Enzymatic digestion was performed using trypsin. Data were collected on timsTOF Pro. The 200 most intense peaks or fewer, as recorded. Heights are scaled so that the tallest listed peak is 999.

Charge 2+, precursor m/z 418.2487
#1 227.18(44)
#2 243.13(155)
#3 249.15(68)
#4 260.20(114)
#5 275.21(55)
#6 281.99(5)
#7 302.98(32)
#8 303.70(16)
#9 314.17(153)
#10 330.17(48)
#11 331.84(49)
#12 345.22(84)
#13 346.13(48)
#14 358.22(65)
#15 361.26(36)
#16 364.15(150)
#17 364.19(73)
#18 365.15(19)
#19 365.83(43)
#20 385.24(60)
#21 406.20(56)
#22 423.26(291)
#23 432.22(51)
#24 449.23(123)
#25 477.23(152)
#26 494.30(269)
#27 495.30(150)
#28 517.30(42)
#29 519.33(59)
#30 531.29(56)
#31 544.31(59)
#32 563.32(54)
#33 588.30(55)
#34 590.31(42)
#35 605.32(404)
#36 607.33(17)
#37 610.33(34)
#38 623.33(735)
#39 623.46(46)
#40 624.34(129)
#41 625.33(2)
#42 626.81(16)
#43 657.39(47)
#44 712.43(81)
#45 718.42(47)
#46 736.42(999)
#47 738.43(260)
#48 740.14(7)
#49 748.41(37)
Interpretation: VLEAYLK
Match probability: 99%
Modifications: none; Formula: C40H66N8O11; Monoisotopic mass: 834.4851 Da; Precursor mass error: -2.7 ppm; Cleavages seen: 5 of 6; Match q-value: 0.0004
Identified fragments:
- internal-LE, 243.13
- y2, 260.20
- internal-LEA, 314.17
- internal-EAY, 364.15
- internal-EAY isotope, 365.15
- y3, 423.26
- internal-LEAY, 477.23
- y4, 494.30
- y4 isotope, 495.30
- y5-H2O, 605.32
- y5, 623.33
- y5 isotope, 624.34
- y6, 736.42